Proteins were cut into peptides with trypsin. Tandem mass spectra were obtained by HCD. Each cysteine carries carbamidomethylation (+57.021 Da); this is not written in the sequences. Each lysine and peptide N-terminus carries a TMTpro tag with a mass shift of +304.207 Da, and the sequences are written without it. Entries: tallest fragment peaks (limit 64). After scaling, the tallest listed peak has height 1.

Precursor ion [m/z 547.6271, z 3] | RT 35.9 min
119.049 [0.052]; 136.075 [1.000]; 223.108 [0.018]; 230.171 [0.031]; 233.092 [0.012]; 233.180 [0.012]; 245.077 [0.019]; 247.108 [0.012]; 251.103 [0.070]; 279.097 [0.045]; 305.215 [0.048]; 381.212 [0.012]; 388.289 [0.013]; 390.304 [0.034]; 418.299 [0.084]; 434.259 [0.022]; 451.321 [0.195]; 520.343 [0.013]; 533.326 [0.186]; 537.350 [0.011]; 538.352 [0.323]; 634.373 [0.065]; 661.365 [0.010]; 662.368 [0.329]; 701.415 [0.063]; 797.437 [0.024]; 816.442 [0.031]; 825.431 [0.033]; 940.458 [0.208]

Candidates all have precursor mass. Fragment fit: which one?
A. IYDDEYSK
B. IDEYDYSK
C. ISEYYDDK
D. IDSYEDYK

Option: B; peptide: IDEYDYSK.

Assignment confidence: 0.99
Peaks accounted for:
451.321 y1 +K
538.352 y2 +S
701.415 y3 +Y
816.442 y4 +D
418.299 b1 +I
533.326 b2 +D
662.368 b3 +E
825.431 b4 +Y
940.458 b5 +D
520.343 y2-H2O
390.304 a1
634.373 a3
797.437 a4
223.108 int YS-CO
233.092 int YS-H2O
245.077 int DE
251.103 int YS
279.097 int YD
136.075 Imm-Y
305.215 whole tag